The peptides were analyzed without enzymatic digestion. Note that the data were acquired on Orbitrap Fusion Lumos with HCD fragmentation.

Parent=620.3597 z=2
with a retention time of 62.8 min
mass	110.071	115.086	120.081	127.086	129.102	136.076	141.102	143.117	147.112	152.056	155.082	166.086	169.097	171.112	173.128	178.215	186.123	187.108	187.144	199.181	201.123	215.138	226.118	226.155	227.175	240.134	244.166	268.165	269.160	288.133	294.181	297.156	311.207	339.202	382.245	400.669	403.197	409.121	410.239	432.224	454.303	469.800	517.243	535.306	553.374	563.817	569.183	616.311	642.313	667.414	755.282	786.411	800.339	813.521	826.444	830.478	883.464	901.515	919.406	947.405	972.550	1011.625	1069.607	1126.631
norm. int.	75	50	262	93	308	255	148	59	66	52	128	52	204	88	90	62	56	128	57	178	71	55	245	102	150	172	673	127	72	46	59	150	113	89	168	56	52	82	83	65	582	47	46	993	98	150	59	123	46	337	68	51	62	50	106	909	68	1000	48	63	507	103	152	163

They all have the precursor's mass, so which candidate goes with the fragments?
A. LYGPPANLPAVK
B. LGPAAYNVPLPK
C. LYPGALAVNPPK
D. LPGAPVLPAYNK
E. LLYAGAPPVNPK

Chosen: B (LGPAAYNVPLPK). Matched b and y ions: 4 for A, 18 for B, 4 for C, 7 for D and 5 for E.

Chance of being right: 99%
Assignments: 901.515: y8 | 535.306: y10++ | 830.478: y7 | 244.166: y2 | 454.303: y4 | 972.550: y9 | 667.414: y6 | 129.102: y1-H2O | 136.076: Imm-Y | 226.118: internal GPA | 169.097: internal PA | 240.134: internal PAA | 382.245: a5 | 1126.631: y11 | 1069.607: y10 | 297.156: internal GPAA | 563.817: y11++ | 141.102: internal PA-CO | 155.082: internal GP | 268.165: b3 | 616.311: internal PAAYNV | 311.207: a4 | 226.155: y2-H2O | 553.374: y5 | 127.086: internal GP-CO | 339.202: b4 | 171.112: b2 | 410.239: b5 | 883.464: b9 | 147.112: y1 | 143.117: a2 | 403.197: internal PAAY | 786.411: b8 | 517.243: internal PAAYN